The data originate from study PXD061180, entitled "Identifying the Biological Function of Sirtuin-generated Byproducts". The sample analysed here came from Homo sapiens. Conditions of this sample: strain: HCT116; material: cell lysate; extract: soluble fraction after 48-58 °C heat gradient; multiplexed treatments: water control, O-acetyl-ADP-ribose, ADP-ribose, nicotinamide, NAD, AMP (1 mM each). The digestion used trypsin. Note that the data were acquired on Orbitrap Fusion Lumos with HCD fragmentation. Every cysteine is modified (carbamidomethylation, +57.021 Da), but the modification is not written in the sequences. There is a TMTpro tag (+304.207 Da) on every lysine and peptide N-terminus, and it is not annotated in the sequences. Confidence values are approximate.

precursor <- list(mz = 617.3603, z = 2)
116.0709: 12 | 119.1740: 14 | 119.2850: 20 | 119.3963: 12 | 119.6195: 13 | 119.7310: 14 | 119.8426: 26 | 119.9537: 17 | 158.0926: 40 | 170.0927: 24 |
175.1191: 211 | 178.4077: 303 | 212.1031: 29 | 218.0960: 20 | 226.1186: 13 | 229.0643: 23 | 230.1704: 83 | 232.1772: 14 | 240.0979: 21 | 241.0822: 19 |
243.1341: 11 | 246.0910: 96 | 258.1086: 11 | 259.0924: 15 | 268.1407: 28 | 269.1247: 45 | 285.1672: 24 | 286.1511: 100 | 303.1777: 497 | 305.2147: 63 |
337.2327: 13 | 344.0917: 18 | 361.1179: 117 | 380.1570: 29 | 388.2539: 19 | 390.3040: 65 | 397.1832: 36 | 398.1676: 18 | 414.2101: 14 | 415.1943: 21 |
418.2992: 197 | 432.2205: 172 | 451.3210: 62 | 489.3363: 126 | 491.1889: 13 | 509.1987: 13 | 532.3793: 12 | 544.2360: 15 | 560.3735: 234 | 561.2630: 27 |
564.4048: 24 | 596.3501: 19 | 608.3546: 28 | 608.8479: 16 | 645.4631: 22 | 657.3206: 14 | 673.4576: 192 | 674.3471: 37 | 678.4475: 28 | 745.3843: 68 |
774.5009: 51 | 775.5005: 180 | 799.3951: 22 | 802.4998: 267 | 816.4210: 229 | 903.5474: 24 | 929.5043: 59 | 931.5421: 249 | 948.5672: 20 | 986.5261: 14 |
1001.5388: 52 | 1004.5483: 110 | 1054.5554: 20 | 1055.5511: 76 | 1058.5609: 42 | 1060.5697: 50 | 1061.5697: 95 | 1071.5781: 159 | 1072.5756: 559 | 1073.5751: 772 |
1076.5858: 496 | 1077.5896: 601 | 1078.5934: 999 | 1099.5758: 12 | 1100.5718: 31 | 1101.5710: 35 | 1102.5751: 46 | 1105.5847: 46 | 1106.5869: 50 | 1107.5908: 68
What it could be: {"LAALEEQR": "confident"}
Molecular formula: C47[13C]7H93N13[15N]2O17 | Bond coverage: 7 of 7 | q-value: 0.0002 | Protein: Pescadillo homolog (PES1, O00541) | Organism: Homo sapiens | Precursor neutral mass: 1232.706 Da | Order taken from the database: none
Fragment assignments: 175.1191: y1; 303.1777: y2; 432.2205: y3; 561.2630: y4; 674.3471: y5; 745.3843: y6; 816.4210: y7; 418.2992: b1; 489.3363: b2; 560.3735: b3; 673.4576: b4; 802.4998: b5; 931.5421: b6; 158.0926: y1-NH3; 285.1672: y2-H2O; 286.1511: y2-NH3; 414.2101: y3-H2O; 415.1943: y3-NH3; 544.2360: y4-NH3; 657.3206: y5-NH3; 799.3951: y7-NH3; 390.3040: a1; 532.3793: a3; 645.4631: a4; 774.5009: a5; 903.5474: a6; 608.3546: parent-H2O 2+; 608.8479: parent-NH3 2+; 305.2147: intact tag